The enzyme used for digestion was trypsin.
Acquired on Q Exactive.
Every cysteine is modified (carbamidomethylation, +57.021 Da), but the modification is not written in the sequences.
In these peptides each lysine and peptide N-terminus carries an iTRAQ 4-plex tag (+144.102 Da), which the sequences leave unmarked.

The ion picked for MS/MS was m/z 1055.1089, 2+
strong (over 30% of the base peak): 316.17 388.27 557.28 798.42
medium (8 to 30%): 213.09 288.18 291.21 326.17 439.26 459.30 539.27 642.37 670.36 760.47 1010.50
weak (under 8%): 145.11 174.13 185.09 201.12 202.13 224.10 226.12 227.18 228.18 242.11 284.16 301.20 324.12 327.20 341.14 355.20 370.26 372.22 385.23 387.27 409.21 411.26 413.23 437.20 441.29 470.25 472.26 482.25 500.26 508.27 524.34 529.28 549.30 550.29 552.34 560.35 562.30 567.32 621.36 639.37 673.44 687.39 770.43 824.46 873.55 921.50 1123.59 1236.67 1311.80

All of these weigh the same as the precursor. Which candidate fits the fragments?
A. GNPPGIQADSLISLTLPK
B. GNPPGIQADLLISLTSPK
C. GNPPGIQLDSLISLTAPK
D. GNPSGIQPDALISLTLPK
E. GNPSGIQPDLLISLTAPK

E, peptide GNPSGIQPDLLISLTAPK.

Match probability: 0.99
Ions assigned: 145.11 = intact tag, 174.13 = a1, 185.09 = int PS, 201.12 = int IS, 202.13 = b1, 213.09 = int PD, 224.10 = int PSG-H2O, 226.12 = int QP, 227.18 = int LL, 242.11 = int PSG, 288.18 = a2, 291.21 = y1, 316.17 = b2, 326.17 = int PDL, 341.14 = int QPD, 355.20 = int PSGI, 370.26 = y2-H2O, 385.23 = a3, 388.27 = y2, 413.23 = b3, 439.26 = int PDLL, 441.29 = y3-H2O, 459.30 = y3, 472.26 = a4, 482.25 = b4-H2O, 500.26 = b4, 529.28 = a5, 539.27 = b5-H2O, 552.34 = int PDLLI, 557.28 = b5, 560.35 = y4, 639.37 = int PDLLIS, 642.37 = a6, 670.36 = b6, 673.44 = y5, 760.47 = y6, 770.43 = a7, 798.42 = b7, 873.55 = y7, 1010.50 = b9, 1123.59 = b10, 1236.67 = b11, 1311.80 = y11